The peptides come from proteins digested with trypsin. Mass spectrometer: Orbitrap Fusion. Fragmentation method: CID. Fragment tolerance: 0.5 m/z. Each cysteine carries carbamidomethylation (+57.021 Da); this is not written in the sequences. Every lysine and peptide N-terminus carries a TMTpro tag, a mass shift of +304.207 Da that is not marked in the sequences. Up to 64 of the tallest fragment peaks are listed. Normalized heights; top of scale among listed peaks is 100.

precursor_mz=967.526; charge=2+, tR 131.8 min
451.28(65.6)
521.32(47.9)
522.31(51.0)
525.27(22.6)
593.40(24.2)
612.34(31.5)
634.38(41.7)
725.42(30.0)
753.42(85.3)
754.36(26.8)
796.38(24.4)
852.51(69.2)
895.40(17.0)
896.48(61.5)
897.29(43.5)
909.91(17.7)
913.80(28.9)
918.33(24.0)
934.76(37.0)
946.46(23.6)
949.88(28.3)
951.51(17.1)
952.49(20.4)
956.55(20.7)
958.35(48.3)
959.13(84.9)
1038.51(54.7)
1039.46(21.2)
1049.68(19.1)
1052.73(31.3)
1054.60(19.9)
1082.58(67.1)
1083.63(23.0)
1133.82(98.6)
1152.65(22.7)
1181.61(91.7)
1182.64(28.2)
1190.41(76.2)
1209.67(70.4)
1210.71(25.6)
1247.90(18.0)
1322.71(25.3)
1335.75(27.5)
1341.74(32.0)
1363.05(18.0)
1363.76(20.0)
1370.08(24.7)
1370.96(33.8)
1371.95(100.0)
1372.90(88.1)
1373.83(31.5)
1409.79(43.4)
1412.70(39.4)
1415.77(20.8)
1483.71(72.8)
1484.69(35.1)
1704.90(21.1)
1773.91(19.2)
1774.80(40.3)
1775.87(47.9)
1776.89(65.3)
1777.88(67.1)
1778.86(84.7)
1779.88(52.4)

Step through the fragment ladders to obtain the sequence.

The neutral mass is 1933.037 Da for the 2+ precursor at m/z 967.526.

y series read C-terminus first; origin at water plus a proton (19.018):
y1 451.28: +432.26 = K(+304.21)
y2 522.31: +71.03 = A
y3 593.40: +71.09 = A
y4 753.42: +160.02 = C(+57.02)
y5 852.51: +99.09 = V
y6 1038.51: +186.00 = W
y7 1152.65: +114.14 = N
y8 1209.67: +57.02 = G
y9 1322.71: +113.04 = L/I
y10 1409.79: +87.08 = S
Gap from the last y ion to MH+: 524.25 = a gap consistent with G + Y, after taking off the terminal +304.21

b-ion ladder, read starting at the N-terminus, from a single proton (1.007):
b2 525.27: +524.26 = a gap consistent with G + Y, after taking off the terminal +304.21
b3 612.34: +87.07 = S
b4 725.42: +113.08 = L/I
b6 896.48: +171.06 = a gap consistent with G + N
b7 1082.58: +186.10 = W
b8 1181.61: +99.03 = V
b9 1341.74: +160.13 = C(+57.02)
b10 1412.70: +70.96 = A
b11 1483.71: +71.01 = A
Gap between the last b ion and the whole peptide (MH+, less water): 432.32 = K(+304.21)

From these steps alone: [524.26]SLGNWVCAAK. L = Leu or Ile.

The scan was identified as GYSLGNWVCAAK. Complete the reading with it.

524.26 Da is (tmtpro)-GY, whose residues add up to 524.292.
Calculated mass 1933.038 Da; observed 1933.037 Da.

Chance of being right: 0.99
Ion assignments:
y1: 451.28
y2: 522.31
b2: 525.27
y3: 593.40
b3: 612.34
b4: 725.42
y4: 753.42
y4 iso1: 754.36
y5: 852.51
b6: 896.48
b6 iso1: 897.29
prec-H2O^2: 958.35
y6: 1038.51
y6 iso1: 1039.46
a7: 1054.60
b7: 1082.58
b7 iso1: 1083.63
y7: 1152.65
b8: 1181.61
b8 iso1: 1182.64
y8: 1209.67
y8 iso1: 1210.71
y9: 1322.71
b9: 1341.74
y10: 1409.79
b10: 1412.70
b11: 1483.71
b11 iso1: 1484.69